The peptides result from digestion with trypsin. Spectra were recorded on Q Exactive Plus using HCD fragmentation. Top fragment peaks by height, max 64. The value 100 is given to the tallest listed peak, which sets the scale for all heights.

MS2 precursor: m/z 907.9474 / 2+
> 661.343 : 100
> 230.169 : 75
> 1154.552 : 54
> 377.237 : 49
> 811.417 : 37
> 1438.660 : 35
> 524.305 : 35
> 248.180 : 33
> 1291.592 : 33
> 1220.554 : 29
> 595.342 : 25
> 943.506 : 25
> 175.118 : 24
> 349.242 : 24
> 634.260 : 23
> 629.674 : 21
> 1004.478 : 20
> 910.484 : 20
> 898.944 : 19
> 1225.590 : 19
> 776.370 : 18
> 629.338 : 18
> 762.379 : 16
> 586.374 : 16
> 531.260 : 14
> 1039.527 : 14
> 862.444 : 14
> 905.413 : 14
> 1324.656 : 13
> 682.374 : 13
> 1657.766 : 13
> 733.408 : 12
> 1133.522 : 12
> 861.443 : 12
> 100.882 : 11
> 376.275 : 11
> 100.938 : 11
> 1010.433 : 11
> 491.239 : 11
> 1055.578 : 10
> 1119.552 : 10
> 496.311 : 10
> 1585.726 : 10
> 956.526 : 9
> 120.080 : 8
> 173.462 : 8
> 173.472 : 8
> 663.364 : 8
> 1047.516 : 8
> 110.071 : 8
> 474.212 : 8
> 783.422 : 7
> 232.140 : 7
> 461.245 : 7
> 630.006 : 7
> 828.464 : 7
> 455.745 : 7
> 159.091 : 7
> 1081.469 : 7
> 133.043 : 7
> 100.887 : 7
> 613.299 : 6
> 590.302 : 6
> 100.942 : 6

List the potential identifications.
(tmt)-FFASEVEDAVC(cam)VGR
How sure: near certain
Lower-ranked matches: nothing close

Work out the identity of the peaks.
F immonium	120.08
C(cam) immonium	133.04
y1	175.12
cleaved tag	230.17
y2	232.14
a1	349.24
b1	377.24
y4-NH3	474.21
y4	491.24
a2	496.31
b2	524.31
y5	590.30
b3	595.34
y6	661.34
b4	682.37
y7	776.37
a5	783.42
b5	811.42
precursor-H2O^2	898.94
y8	905.41
b6	910.48
y9	1004.48
b7	1039.53
y10	1133.52
b8	1154.55
y11	1220.55
b9	1225.59
y12	1291.59
b10	1324.66
y13	1438.66